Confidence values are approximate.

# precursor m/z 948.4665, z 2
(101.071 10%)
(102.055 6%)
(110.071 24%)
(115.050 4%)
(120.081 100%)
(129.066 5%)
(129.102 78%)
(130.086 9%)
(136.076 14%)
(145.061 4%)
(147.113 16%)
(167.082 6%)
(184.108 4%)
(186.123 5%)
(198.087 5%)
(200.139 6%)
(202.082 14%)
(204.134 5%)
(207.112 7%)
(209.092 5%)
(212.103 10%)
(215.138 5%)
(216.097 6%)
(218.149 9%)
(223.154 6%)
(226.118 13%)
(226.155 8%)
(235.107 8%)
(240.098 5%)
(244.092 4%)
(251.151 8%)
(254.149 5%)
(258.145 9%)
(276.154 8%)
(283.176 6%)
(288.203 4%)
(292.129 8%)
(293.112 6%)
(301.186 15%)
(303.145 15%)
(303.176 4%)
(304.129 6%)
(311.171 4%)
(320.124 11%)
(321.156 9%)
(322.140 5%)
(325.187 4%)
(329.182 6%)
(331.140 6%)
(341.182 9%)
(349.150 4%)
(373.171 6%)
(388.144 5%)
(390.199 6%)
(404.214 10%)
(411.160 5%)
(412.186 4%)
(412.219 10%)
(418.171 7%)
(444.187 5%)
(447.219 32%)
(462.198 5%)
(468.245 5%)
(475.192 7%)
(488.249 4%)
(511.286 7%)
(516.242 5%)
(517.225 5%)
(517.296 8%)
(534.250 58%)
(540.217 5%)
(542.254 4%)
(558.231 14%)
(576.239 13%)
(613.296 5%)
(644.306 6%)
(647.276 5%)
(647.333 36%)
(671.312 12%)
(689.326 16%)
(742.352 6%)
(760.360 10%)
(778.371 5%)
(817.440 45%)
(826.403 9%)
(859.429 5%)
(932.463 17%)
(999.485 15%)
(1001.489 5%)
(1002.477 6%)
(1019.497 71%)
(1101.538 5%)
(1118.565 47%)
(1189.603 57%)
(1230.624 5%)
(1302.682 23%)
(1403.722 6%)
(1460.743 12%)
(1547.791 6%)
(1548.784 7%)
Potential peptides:
1. GGSFSGTLAVSDGLLSGNEK (confidence 99%)
Intensity explained: 69% | Bonds covered: 17 of 19 | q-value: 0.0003 | Species: Mus musculus | Observed mass: 1894.918 Da | Order not fixed by the main ion series: G13-L14
Annotated peaks:
imm E: 102.06
b2: 115.05
imm F: 120.08
y1-H2O: 129.10
y1-NH3: 130.09
internal GS: 145.06
y1: 147.11
b3: 202.08
internal SF-CO: 207.11
internal TL: 215.14
internal NE-CO: 216.10
internal SF: 235.11
internal NE: 244.09
y2-H2O: 258.15
y2: 276.15
internal GSF: 292.13
internal SFS-H2O: 304.13
a4: 321.16
internal SFS: 322.14
b4-H2O: 331.14
b4: 349.15
y3-NH3: 373.17
internal SGNE: 388.14
y3: 390.20
b5-H2O: 418.17
y4: 447.22
b6-H2O: 475.19
y5-H2O: 516.24
y5-NH3: 517.23
y5: 534.25
b7-H2O: 576.24
y6: 647.33
b8-H2O: 689.33
b9-H2O: 760.36
b9: 778.37
y8: 817.44
b10-H2O: 859.43
y9: 932.46
y10-H2O: 1001.49
y10-NH3: 1002.48
y10: 1019.50
y11-NH3: 1101.54
y11: 1118.57
y12: 1189.60
y13: 1302.68
y14: 1403.72
y15: 1460.74
y16: 1547.79
y16 iso1: 1548.78

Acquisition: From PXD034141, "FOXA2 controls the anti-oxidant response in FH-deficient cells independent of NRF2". The sample analysed here came from Mus musculus. Conditions of this sample: strain: Fh1-/- clone 1 cell line; material: cells; genotype: Fh1 knockout; time: 48 hours culture; extract: RIME immunoprecipitation, on-bead tryptic digest. Proteolysis: trypsin. Mass spectrometer Q Exactive HF, fragmentation HCD.